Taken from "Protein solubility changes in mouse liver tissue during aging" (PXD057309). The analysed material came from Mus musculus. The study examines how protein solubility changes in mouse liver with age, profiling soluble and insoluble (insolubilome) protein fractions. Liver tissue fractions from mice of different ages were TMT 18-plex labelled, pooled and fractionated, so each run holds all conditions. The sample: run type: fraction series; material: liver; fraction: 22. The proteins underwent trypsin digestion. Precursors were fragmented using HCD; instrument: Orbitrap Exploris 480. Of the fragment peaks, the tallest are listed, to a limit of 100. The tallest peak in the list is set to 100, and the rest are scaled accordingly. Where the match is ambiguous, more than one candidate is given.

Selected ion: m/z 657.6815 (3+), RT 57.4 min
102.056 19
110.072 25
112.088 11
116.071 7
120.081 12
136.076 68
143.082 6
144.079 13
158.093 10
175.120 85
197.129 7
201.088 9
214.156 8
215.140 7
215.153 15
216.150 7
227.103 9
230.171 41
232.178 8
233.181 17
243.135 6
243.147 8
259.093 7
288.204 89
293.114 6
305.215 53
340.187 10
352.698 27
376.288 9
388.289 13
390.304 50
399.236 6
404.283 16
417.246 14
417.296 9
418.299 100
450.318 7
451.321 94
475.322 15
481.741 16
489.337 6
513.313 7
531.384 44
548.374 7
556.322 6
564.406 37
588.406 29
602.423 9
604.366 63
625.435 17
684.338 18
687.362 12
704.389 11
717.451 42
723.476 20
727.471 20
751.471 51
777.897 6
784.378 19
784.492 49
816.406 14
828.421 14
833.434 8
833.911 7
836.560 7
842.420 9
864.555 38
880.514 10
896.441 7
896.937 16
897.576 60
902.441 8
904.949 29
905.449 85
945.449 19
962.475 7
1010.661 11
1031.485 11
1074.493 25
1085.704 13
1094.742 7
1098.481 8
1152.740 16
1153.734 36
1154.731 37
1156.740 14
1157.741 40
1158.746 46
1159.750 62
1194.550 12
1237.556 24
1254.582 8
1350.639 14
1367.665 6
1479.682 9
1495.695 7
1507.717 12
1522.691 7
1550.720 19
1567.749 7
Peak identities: {"288.204": "y2", "175.120": "y1", "136.076": "Y immonium", "604.366": "b3", "305.215": "cleaved tag", "717.451": "b4", "352.698": "y5(2+)", "1074.493": "y8-17", "1237.556": "y9-17", "102.056": "E immonium", "784.378": "y12(2+)", "945.449": "y7-17", "1550.720": "y12-17", "684.338": "y10(2+)", "481.741": "y7(2+)", "404.283": "b1", "475.322": "b2", "417.246": "y3", "816.406": "y6-17", "1350.639": "y10-17", "687.362": "y5-17", "704.389": "y5", "112.088": "R-17 immonium", "880.514": "b5", "158.093": "y1-17", "842.420": "b11(2+)", "376.288": "a1", "1479.682": "y11-17", "833.434": "y6", "1254.582": "y9", "833.911": "b11-17(2+)", "1567.749": "y12", "962.475": "y7", "777.897": "b10(2+)", "556.322": "y4-17", "399.236": "y3-18", "1367.665": "y10"}
Candidate peptides:
1. (+304.21)-VAELYEEEMRELR 0.99
Formula: C79[13C]7H140N20[15N]2O28S; Monoisotopic mass: 1970.0104 Da; Share of listed intensity explained: 37%; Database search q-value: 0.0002; From protein: Desmin (Des, P31001); Residues: 150-162; Organism: Mus musculus; Neutral mass: 1970.023 Da; Residues the ladder does not order: M9-R10